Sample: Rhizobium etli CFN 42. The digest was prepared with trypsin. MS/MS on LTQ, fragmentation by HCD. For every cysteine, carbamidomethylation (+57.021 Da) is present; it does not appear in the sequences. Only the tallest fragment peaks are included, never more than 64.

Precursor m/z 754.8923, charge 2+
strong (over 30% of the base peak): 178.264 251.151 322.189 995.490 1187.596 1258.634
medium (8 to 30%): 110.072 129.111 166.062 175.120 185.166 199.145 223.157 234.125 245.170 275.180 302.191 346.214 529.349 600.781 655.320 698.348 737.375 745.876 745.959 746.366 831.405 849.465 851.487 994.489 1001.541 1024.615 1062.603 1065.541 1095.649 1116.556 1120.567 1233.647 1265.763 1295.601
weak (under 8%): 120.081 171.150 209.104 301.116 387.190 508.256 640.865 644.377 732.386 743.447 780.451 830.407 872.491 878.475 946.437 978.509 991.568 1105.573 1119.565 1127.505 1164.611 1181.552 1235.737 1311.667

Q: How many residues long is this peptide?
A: Length: 14 residues.

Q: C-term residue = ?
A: R, that is, arginine.

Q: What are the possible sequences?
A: LHAADEEVDAAVIR
Certainty: 0.99

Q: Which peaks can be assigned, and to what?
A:
y1	175.120
y5	529.349
y6	644.377
y7	743.447
y8	872.491
y9	1001.541
y10	1116.556
y11	1187.596
y12	1258.634
y13++	698.348
b2	251.151
b3	322.189
b5	508.256
a2	223.157
int HA	209.104
imm. H	110.072

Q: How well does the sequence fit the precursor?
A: Taking 754.8888 as the calculated m/z, the error equals +4.6 ppm.

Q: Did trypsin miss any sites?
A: Count: 0.

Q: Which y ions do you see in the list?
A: y1, y5, y6, y7, y8, y9, y10, y11, y12 and y13.

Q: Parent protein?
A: Probable methyltransferase transcriptional regulator protein, ArsR family (RHE_CH02872, Q2K696), residues 138 to 151.